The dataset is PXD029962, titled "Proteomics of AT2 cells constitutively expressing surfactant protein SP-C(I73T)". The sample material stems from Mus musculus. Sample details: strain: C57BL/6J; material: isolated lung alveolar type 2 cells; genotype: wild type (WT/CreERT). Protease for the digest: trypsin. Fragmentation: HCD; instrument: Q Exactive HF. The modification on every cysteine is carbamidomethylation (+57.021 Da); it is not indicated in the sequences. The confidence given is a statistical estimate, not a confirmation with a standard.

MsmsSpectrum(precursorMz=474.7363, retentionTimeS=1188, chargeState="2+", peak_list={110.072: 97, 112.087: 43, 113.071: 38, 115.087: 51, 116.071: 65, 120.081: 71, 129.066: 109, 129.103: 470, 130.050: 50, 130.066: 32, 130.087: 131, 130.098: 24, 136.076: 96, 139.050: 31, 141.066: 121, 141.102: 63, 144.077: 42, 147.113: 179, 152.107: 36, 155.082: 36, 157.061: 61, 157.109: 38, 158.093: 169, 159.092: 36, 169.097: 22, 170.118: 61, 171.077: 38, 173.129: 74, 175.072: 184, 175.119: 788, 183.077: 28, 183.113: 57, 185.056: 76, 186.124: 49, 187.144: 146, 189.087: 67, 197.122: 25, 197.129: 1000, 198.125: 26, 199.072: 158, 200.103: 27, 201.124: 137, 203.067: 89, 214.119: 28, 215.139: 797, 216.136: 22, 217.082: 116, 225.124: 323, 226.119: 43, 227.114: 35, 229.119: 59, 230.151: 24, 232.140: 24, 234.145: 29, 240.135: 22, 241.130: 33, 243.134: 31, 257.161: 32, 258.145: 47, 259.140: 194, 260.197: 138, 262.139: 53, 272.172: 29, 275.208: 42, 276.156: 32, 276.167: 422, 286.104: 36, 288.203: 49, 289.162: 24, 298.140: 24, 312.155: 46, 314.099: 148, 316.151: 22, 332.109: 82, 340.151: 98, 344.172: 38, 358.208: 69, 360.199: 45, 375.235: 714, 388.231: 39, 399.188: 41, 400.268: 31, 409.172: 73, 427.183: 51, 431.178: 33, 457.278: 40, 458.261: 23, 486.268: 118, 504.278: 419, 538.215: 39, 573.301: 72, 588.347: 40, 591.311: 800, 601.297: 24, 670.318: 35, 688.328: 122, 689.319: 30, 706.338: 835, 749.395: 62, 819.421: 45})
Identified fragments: 175.119 [y1]; 276.167 [y2]; 375.235 [y3]; 504.278 [y4]; 591.311 [y5]; 706.338 [y6]; 819.421 [y7]; 243.134 [b2]; 157.109 [y1-H2O]; 158.093 [y1-NH3]; 259.140 [y2-NH3]; 358.208 [y3-NH3]; 486.268 [y4-H2O]; 573.301 [y5-H2O]; 688.328 [y6-H2O]; 225.124 [b2-H2O]; 340.151 [b3-H2O]; 427.183 [b4-H2O]; 215.139 [a2]; 173.129 [int(VT-CO)]; 175.072 [int(DS-CO)]; 183.113 [int(VT-H2O)]; 185.056 [int(DS-H2O)]; 189.087 [int(SE-CO)]; 199.072 [int(SE-H2O)]; 201.124 [int(VT)]; 203.067 [int(DS)]; 217.082 [int(SE)]; 229.119 [int(LD)]; 298.140 [int(LDS-H2O)]; 314.099 [int(DSE-H2O)]; 316.151 [int(LDS)]; 332.109 [int(DSE)]; 431.178 [int(DSEV)]; 112.087 [immonium R-NH3]
Candidate: ELDSEVTR, secure
Modifications: none
Formula: C38H65N11O17
Intensity explained: 62%
Protein's organism: Mus musculus
Precursor neutral mass: 947.458 Da